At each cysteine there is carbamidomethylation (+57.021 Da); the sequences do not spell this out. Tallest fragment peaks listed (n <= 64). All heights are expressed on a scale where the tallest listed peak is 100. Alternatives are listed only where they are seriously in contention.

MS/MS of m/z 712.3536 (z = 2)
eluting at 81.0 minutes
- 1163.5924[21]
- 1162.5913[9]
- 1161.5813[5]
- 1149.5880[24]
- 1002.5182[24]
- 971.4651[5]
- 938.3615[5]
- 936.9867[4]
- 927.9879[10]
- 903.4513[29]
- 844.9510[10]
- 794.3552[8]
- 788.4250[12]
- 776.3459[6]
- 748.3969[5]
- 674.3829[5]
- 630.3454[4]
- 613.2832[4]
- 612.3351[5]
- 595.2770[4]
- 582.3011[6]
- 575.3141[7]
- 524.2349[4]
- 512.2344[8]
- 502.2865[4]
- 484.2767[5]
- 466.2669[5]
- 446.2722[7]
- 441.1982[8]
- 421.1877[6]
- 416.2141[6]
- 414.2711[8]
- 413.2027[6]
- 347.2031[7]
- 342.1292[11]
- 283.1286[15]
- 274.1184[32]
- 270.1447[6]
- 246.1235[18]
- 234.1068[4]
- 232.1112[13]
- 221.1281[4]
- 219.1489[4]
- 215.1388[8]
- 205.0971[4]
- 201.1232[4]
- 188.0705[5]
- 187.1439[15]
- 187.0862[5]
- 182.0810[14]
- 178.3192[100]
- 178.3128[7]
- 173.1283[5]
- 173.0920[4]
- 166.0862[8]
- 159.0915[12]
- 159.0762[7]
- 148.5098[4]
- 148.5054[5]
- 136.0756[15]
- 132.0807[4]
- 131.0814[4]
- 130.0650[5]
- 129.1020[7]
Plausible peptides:
1. TISSLQPEDVATY [0.99]
Chemical formula: C62H98N14O24 | Monoisotopic mass: 1422.6878 Da | Explained intensity: 16% | Cleavages seen: 6 of 12 | Measured neutral mass: 1422.693 Da
Labelled peaks: 136.0756 -> imm. Y; 182.0810 -> y1; 187.1439 -> a2; 215.1388 -> b2; 283.1286 -> y2; 484.2767 -> b5-H2O; 502.2865 -> b5; 612.3351 -> b6-H2O; 630.3454 -> b6; 776.3459 -> y7-H2O; 794.3552 -> y7; 971.4651 -> b9

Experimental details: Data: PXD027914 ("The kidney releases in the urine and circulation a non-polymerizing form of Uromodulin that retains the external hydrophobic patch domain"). Species: Homo sapiens. Enzyme: chymotrypsin. For these spectra the fragmentation method was HCD.